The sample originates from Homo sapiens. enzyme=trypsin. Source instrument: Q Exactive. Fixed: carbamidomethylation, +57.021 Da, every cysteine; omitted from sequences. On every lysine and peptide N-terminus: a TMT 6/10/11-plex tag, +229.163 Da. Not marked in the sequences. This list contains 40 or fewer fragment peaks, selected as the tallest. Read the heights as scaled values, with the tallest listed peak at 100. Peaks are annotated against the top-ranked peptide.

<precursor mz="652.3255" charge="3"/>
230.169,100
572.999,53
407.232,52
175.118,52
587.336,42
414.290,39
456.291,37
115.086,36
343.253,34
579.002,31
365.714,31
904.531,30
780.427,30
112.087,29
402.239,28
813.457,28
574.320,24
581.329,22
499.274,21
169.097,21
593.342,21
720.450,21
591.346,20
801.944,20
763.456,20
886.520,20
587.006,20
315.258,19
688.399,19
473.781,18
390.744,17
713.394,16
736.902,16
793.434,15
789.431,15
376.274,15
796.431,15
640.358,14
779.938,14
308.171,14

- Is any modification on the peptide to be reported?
  Yes - phosphorylation on T5 and phosphorylation on S7.

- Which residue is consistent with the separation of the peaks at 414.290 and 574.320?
  The interval measures 160.030 and matches cysteine (C) with carbamidomethylation, residue mass 160.031.

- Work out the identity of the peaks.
  imm(R-17) at 112.087, y1 at 175.118, intact tag at 230.169, a1 at 315.258, b1 at 343.253, b4^2+ at 365.714, y7^2+ at 390.744, b5-98^2+ at 407.232, b2 at 414.290, y4 at 456.291, y9-98^2+ at 473.781, b3 at 574.320, b4-17 at 713.394, y7-17 at 763.456, b5-98 at 813.457

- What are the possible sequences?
  1) LACRT(+79.97)PS(+79.97)PARPALR (very high, 99%)

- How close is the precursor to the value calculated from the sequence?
  -1.5 ppm, based on a calculated m/z of 652.3265.

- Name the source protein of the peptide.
  DNA replication factor Cdt1 (CDT1, Q9H211), residues 25 to 38.

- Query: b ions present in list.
  b1, b2, b3 and b4.

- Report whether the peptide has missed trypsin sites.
  Uncut after R4; total 1.